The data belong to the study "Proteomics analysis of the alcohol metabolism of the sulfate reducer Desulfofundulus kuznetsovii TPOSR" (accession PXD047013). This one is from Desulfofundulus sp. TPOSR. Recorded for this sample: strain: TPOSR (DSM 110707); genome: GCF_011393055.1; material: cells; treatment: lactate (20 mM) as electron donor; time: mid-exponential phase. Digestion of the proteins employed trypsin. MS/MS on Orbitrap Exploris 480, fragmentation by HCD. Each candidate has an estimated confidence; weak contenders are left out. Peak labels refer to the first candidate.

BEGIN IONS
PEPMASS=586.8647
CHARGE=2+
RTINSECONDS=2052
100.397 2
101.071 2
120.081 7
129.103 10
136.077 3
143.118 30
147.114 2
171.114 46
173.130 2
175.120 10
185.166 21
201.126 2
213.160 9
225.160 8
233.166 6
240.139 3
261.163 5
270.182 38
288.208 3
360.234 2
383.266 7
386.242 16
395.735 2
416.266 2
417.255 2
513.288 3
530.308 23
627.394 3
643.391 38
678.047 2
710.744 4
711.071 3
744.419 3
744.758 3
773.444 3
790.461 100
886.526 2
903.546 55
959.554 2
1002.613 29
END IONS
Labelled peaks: 101.07 = Q immonium; 120.08 = F immonium; 143.12 = a_2; 171.11 = b_2; 175.12 = y_1; 185.17 = VI-CO internal; 213.16 = VI internal; 233.17 = IF-CO internal; 261.16 = IF internal; 270.18 = b_3; 288.21 = y_2; 383.27 = b_4; 395.74 = y_6 2+; 416.27 = y_3; 530.31 = y_4; 643.39 = y_5; 790.46 = y_6; 886.53 = y_7-NH3; 903.55 = y_7; 1002.61 = y_8
Shortlist:
  AVVIFINQLR | confident, 99%
Elemental formula: C55H93N15O13; Theoretical neutral mass: 1171.7077 Da; Precursor error: +6.1 ppm; Explained intensity: 85%; Cleavages seen: 8 of 9; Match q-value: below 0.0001; Protein match: Protein RecA (recA, A0A1M6KZH3); Location: 193-202; Stretches of unproven order: A1-V2